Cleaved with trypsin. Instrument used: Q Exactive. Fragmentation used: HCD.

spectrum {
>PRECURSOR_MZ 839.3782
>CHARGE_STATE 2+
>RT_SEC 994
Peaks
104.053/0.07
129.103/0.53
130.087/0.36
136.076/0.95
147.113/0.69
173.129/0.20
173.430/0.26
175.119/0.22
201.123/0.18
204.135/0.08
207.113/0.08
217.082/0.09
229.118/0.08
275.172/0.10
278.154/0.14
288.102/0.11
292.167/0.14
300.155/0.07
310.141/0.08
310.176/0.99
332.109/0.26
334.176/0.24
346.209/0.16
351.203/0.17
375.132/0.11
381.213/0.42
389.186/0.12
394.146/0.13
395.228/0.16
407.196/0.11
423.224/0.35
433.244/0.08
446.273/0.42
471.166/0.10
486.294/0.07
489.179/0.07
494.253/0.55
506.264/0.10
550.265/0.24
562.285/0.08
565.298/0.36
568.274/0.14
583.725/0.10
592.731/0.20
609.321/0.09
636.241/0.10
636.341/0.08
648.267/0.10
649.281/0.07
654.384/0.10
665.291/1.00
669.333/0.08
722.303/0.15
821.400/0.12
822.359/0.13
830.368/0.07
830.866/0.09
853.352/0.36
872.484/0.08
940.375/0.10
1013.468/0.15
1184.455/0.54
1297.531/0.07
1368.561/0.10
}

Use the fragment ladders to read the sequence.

Precursor neutral mass is 1676.742 Da (m/z 839.3782, charge state 2+).

y series (read from the C-terminus; start 19.018, water plus a proton):
y1 147.113: +128.095 = K
y2 310.176: +163.063 = Y
y3 381.213: +71.037 = A
y5 609.321: +228.108 = perhaps D + L/I, or E + V, or M + P (order unknown)
y? 1013.468: +404.147 = a stretch of undetermined residues
The last y ion falls 664.28 short of MH+, which corresponds to a stretch of undetermined residues

For the b series, read from the N-terminus and start from a proton (1.007):
b? 550.265: +549.258 = a stretch of undetermined residues
b? 665.291: +115.026 = a mass that would fit D
b? 722.303: +57.012 = G
b? 853.352: +131.049 = M
b? 940.375: +87.023 = S
b? 1184.455: +244.080 = perhaps D + E, or M(+15.99) + P (order unknown)
b? 1297.531: +113.076 = L/I
b? 1368.561: +71.030 = A
Step from the last b ion to MH+ less water: 291.18 = perhaps K + Y (order unknown)

Between the cleavages of b 940.375 and y 609.321, by the precursor mass: 129.06 = E
Between the cleavages of b 1184.455 and y 609.321, by the precursor mass: 115.02 = D

These singly charged ions give only part of the sequence: <549.258><115.026>GMSEDLAYK. Each L may be isoleucine.

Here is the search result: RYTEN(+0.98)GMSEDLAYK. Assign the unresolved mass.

549.258 = RYTE (calculated 549.255)
115.026 = N(+0.98) (calculated 115.027)
Calculated mass 1676.735 Da; observed 1676.742 Da.

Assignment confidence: 99%
Fragment matches: 104.053 = Imm-M; 129.103 = y1-H2O; 130.087 = y1-NH3; 136.076 = Imm-Y; 147.113 = y1; 201.123 = int(DL-CO); 217.082 = int(SE); 229.118 = int(DL); 292.167 = y2-H2O; 300.155 = int(DLA); 310.176 = y2; 332.109 = int(SED); 381.213 = y3; 550.265 = b4; 583.725 = b10-H2O++; 592.731 = b10++; 609.321 = y5; 648.267 = b5-NH3; 649.281 = b11++; 665.291 = b5; 722.303 = b6; 830.368 = precursor-H2O++; 830.866 = precursor-NH3++; 853.352 = b7; 940.375 = b8; 1013.468 = y9; 1184.455 = b10; 1297.531 = b11; 1368.561 = b12